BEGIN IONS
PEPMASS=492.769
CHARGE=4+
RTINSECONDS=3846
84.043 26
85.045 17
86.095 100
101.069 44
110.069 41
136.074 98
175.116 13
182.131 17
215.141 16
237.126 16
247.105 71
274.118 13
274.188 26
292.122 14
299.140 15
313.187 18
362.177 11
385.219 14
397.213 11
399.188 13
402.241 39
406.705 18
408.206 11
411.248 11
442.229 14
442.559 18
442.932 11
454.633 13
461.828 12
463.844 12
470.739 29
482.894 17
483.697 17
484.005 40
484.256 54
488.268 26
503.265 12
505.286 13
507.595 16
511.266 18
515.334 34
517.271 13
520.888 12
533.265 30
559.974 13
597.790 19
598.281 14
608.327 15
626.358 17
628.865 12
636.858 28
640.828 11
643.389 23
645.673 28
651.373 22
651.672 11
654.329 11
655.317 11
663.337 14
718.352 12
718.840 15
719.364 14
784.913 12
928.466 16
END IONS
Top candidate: QYYLQHIHELQLQVR
Estimated probability: 0.99
Not ruled out: none close
Modifications: none | Formula: C90H138N26O24 | Bonds covered: 7 of 14 | Precursor neutral mass: 1967.047 Da
Fragment annotation:
86.10,imm L/I
136.07,imm Y
101.07,a1
110.07,imm H
402.24,y3
515.33,y4
533.27,b8-H2O^2
636.86,y10^2
274.19,y2
488.27,p-H2O^4
84.04,imm E-H2O
643.39,y5
597.79,b9-H2O^2
442.56,b10^3
626.36,y5-NH3
928.47,b7-H2O
718.84,b11-NH3^2
385.22,y3-NH3
598.28,b9-NH3^2
663.34,b10^2
505.29,y12^3
274.12,b2-H2O
175.12,y1
718.35,b11-H2O^2
654.33,b10-H2O^2

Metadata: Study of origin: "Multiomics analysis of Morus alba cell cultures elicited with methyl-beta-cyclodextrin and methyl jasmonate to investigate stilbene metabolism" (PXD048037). Source organism: Morus alba. Morus alba cell suspension cultures were elicited with methyl-beta-cyclodextrin plus methyl jasmonate to study stilbene biosynthesis. Elicited and control cultures were sampled over a time course, and label-free proteomics was run at 24, 48 and 72 hours alongside RNA-seq used to reannotate the genome. Conditions of this sample: material: suspension culture cells; extract: total protein, phenol extraction, tryptic digest. Protein cleavage by trypsin. Acquisition details: instrument 6550 iFunnel Q-TOF LC/MS, fragmentation CID.